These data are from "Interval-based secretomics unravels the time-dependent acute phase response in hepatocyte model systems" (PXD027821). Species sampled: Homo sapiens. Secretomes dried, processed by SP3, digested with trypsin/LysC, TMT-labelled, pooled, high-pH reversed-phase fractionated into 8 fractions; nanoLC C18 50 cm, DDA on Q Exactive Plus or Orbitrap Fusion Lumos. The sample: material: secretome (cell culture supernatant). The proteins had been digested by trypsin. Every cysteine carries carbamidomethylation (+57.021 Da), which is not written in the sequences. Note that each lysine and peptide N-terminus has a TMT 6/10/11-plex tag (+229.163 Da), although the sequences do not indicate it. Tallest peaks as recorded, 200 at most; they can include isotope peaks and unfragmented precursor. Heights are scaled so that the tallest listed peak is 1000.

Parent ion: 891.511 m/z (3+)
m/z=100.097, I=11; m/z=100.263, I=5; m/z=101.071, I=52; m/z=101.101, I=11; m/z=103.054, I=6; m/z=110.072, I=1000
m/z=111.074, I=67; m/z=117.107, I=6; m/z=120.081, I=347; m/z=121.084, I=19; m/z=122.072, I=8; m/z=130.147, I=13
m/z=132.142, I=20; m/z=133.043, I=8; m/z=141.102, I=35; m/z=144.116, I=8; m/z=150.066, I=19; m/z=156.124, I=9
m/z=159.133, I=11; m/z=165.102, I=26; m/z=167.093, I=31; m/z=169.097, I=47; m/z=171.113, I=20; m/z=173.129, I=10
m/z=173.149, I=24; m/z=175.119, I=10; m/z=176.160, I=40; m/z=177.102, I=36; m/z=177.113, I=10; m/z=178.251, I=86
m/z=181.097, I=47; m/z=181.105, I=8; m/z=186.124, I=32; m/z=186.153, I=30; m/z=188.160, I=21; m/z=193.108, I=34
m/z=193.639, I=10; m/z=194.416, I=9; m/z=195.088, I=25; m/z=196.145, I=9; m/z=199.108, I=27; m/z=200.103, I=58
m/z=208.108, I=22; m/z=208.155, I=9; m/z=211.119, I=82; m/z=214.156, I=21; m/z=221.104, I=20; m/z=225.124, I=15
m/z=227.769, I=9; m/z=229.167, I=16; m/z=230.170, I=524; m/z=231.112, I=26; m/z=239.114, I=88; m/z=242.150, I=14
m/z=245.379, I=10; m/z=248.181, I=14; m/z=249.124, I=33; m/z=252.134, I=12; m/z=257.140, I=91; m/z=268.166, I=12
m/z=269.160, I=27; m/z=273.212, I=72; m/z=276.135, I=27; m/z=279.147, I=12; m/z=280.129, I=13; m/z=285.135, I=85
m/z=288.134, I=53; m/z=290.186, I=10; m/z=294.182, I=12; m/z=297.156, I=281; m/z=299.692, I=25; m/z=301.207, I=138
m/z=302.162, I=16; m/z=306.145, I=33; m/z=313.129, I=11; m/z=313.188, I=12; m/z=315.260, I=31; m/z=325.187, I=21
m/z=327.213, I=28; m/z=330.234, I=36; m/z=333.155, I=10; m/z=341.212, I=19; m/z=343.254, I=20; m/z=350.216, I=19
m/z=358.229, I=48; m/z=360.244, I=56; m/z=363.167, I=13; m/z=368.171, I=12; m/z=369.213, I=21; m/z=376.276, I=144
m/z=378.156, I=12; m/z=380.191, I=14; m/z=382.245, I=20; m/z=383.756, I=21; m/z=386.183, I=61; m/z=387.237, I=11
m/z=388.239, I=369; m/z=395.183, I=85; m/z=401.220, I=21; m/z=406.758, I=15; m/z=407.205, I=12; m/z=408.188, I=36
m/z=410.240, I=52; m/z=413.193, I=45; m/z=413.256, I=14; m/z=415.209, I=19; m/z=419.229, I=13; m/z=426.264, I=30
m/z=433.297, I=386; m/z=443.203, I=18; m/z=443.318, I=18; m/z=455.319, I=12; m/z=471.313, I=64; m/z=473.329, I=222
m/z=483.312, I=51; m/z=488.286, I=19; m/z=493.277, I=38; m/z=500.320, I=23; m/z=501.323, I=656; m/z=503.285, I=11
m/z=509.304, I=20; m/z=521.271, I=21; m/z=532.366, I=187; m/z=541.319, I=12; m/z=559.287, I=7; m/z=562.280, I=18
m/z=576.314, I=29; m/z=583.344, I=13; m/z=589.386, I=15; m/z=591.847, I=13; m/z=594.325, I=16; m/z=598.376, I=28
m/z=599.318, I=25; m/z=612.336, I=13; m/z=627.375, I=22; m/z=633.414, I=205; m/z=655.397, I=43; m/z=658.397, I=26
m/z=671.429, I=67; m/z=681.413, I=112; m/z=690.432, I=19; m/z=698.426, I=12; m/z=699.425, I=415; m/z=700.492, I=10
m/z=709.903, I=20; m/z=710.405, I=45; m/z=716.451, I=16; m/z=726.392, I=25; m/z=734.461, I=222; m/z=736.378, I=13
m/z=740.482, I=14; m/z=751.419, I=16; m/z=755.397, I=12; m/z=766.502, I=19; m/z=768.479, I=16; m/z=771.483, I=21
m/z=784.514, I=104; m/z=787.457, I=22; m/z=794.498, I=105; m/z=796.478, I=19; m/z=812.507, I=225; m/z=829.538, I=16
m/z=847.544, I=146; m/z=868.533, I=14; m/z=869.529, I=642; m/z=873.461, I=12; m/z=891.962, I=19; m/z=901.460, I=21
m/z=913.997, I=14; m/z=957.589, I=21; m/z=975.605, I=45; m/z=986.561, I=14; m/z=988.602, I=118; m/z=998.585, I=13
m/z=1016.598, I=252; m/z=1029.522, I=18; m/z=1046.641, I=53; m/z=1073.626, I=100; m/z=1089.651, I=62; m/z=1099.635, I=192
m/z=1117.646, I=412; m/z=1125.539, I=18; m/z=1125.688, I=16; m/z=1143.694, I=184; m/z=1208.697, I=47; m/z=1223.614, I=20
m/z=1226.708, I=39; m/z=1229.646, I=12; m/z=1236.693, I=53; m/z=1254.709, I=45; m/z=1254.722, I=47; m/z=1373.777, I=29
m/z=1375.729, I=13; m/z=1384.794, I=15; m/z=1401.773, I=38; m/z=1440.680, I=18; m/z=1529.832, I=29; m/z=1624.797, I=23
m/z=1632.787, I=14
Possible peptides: {"ASLPTLGFTHFQPAQLTTVGK": "almost certain"}
Elemental formula: C118[13C]8H200N28[15N]2O33; Explained intensity: 79%; Bond coverage: 20 of 20; Neutral mass: 2671.511 Da; Stretches of unproven order: none
Fragment annotation: imm H = 110.072; b3 = 501.323; b7 = 869.529; intact tag = 230.170; b5 = 699.425; b9 = 1117.646; y2 = 433.297; b2 = 388.239; imm F = 120.081; internal QPA = 297.156; b8 = 1016.598; b6 = 812.507; a3 = 473.329; y5 = 734.461; y4 = 633.414; b9-H2O = 1099.635; y3 = 532.366; y9 = 1143.694; y6 = 847.544; y1 = 376.276; b1 = 301.207; a8 = 988.602; b5-H2O = 681.413; b6-H2O = 794.498; a6 = 784.514; internal HF-CO = 257.140; internal TH = 239.114; internal HF = 285.135; internal TH-CO = 211.119; a1 = 273.212; a5 = 671.429; imm H+i = 111.074; a9 = 1089.651; internal FTH = 386.183; internal AQ = 200.103; a2 = 360.244; y8 = 1046.641; internal GFT-H2O = 288.134; b10-H2O = 1236.693; imm Q = 101.071; internal PAQL = 410.240; b3-H2O = 483.312; y10-NH3 = 1254.722; internal PA = 169.097; internal PT-H2O = 181.097; b10 = 1254.709; internal HFQ = 413.193; y7 = 975.605; a10 = 1226.708; b11 = 1401.773; internal PA-CO = 141.102; internal FT = 249.124; internal GFT = 306.145; b12 = 1529.832; a11 = 1373.777; b4 = 598.376; internal PT = 199.108; internal FQ = 276.135; internal FT-H2O = 231.112; y10-H2O(2+) = 627.375; internal PTLG = 369.213; internal QL-CO = 214.156; y7-H2O = 957.589; internal TH-H2O = 221.104; internal LG = 171.113; imm F+i = 121.084; internal GFTH = 443.203; y6-H2O = 829.538; y5-H2O = 716.451; y9-H2O = 1125.688; internal QL = 242.150; internal TLGF = 419.229; internal PAQLTT = 612.336; reporter = 130.147; b8-H2O = 998.585; internal AQL = 313.188; internal FTH-H2O = 368.171